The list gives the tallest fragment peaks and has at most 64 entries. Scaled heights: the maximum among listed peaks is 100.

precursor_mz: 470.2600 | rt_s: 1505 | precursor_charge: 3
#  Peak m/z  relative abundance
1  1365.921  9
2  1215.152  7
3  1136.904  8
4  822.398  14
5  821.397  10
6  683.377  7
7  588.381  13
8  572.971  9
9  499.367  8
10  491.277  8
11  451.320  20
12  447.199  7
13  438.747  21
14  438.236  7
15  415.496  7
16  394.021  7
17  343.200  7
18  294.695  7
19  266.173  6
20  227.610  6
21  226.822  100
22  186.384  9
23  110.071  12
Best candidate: [+304.2071]-GENTDHK[+304.2071]
How sure: 0.90
Precursor mass error: -1.5 ppm
Matched intensity: 25%
Backbone bonds with an ion: 3 of 6
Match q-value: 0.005
Species: Bdellovibrio bacteriovorus
Assignments:
  451.320 y1
  588.381 y2
  110.071 imm. H
  821.397 b5
  491.277 b2
  343.200 y3-H2O++
  294.695 y2++

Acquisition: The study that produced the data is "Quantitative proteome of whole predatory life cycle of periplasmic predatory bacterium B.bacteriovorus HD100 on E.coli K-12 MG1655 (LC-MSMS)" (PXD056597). Taxonomy: Bdellovibrio bacteriovorus HD100. Protein digestion was performed with trypsin. The peptides were measured on Orbitrap Fusion Lumos.